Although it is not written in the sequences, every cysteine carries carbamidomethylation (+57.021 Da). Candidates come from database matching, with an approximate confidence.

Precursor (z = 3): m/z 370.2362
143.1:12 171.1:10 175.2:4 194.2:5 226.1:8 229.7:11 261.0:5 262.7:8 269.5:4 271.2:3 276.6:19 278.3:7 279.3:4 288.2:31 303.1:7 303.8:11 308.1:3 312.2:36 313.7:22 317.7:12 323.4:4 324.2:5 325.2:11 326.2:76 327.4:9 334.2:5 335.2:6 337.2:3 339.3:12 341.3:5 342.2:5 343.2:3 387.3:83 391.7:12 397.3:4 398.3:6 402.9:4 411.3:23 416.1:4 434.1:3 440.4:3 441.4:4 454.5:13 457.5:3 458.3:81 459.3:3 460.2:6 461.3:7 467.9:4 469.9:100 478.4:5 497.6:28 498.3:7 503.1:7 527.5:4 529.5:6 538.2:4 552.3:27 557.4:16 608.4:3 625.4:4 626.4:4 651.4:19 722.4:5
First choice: GIRPQVAVLR
Confidence: 99%
Modified residues: none; Precursor error: -0.8 ppm; Matched intensity: 64%; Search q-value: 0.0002; Residues the ladder does not order: G1-I2, P4-Q5
Interpreted peaks:
143.1 12 a(2)
171.1 10 b(2)
175.2 4 y(1)
194.2 5 ?
226.1 8 ?
229.7 11 y(4)++
261.0 5 ?
262.7 8 ?
269.5 4 ?
271.2 3 ?
276.6 19 b(5)++
278.3 7 ?
279.3 4 ?
288.2 31 y(2)
303.1 7 ?
303.8 11 ?
308.1 3 ?
312.2 36 ?
313.7 22 y(8)+++
317.7 12 ?
323.4 4 ?
324.2 5 ?
325.2 11 ?
326.2 76 b(6)++
327.4 9 ?
334.2 5 ?
335.2 6 ?
337.2 3 ?
339.3 12 ?
341.3 5 ?
342.2 5 ?
343.2 3 ?
387.3 83 y(3)
391.7 12 y(7)++
397.3 4 ?
398.3 6 ?
402.9 4 ?
411.3 23 b(8)++
416.1 4 ?
434.1 3 ?
440.4 3 ?
441.4 4 ?
454.5 13 ?
457.5 3 ?
458.3 81 y(4)
459.3 3 y(4) iso1
460.2 6 ?
461.3 7 ?
467.9 4 b(9)++
469.9 100 y(8)++
478.4 5 ?
497.6 28 ?
498.3 7 ?
503.1 7 ?
527.5 4 ?
529.5 6 ?
538.2 4 ?
552.3 27 b(5)
557.4 16 y(5)
608.4 3 ?
625.4 4 ?
626.4 4 ?
651.4 19 b(6)
722.4 5 b(7)

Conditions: Proteins were cut into peptides with trypsin. Low-resolution MS/MS; allow 0.5 m/z on fragment masses.